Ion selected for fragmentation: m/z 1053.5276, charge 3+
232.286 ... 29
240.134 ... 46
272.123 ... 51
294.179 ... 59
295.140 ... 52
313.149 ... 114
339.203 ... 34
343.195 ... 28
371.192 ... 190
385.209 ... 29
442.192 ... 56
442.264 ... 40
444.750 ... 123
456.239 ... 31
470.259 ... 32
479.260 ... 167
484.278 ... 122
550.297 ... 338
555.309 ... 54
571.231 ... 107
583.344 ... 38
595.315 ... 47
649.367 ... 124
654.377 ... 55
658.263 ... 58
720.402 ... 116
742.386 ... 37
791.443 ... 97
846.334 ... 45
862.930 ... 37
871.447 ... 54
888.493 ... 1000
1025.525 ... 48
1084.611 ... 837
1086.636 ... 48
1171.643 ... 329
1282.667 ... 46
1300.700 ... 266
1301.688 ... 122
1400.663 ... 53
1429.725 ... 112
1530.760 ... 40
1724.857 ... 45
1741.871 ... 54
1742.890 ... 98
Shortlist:
1. VVGDVLANSTSVGM[+15.9949]APNTEESPVPAAVAGQFK, probability 99%
Molecular formula: C136H220N36O48S
Error: +0.3 ppm
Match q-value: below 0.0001
From protein: Uncharacterized protein (CHLRE_08g380201v5, A0A2K3DHZ1)
Protein positions: 469-500
Measured neutral mass: 3157.561 Da
Order taken from the database: V1-D4, N8-A15, P16-T18, P22-V23, G29-Q30, F31-K32
Labelled peaks:
240.134	y4(2+)
272.123	internal-VGD
294.179	y2
295.140	internal-PNT-18
313.149	internal-PNT
339.203	internal-VPAA
343.195	a4
371.192	b4
385.209	internal-GDVL
442.192	internal-PNTE
442.264	a5
444.750	y9(2+)
470.259	b5
479.260	y4
550.297	y5
571.231	internal-PNTEE
583.344	b6
649.367	y6
654.377	b7
658.263	internal-PNTEES
720.402	y7
791.443	y8
862.930	y17-17(2+)
871.447	y17(2+)
888.493	y9
1025.525	b11-18
1084.611	y11
1171.643	y12
1282.667	y13-18
1400.663	b15-17
1429.725	y14
1724.857	y17-17
1741.871	y17

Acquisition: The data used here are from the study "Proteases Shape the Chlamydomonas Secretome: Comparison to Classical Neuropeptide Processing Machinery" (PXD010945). Species of origin: Chlamydomonas reinhardtii. Experimental condition: material: soluble secretome of mating gametes; extract: SDS-PAGE gel slice, tryptic digest. The digesting enzyme was trypsin. The experiment used Orbitrap Fusion as its mass spectrometer.